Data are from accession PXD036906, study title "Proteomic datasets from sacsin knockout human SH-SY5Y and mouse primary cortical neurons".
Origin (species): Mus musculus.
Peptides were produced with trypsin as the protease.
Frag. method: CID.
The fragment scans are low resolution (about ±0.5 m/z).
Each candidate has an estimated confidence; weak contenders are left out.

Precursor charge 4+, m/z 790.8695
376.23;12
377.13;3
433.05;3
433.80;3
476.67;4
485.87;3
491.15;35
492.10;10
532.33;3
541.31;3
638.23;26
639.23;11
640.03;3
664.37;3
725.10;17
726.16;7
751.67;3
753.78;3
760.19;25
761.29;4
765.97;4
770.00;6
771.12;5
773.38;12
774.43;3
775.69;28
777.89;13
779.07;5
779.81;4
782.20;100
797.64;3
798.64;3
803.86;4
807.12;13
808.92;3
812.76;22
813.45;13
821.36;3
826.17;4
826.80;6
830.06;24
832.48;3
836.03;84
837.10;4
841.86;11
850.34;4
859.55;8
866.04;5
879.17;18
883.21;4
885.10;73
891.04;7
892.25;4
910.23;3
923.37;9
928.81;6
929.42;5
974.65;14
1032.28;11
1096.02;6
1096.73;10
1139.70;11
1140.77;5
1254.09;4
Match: [TMT6plex]-MWFDNQIHEADTTEDQSGTSFDK[TMT6plex] (very high)
Molecular formula: C131[13C]8H204N32[15N]2O48S
Mass error: -0.3 ppm
Share of listed intensity explained: 27%
Bonds covered: 11 of 22
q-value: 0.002
Protein's organism: Mus musculus
Neutral mass: 3159.449 Da
Cleavage: one end was not made by the enzyme
Ion assignments: 376.23 is y1; 377.13 is y1 isotope; 491.15 is y2; 492.10 is y2 isotope; 638.23 is y3; 639.23 is y3 isotope; 725.10 is y4; 726.16 is y4 isotope; 808.92 is b11 2+; 830.06 is y13 2+; 883.21 is y6; 923.37 is b5; 974.65 is b14 2+; 1032.28 is b15 2+; 1096.02 is b16 2+; 1139.70 is b17 2+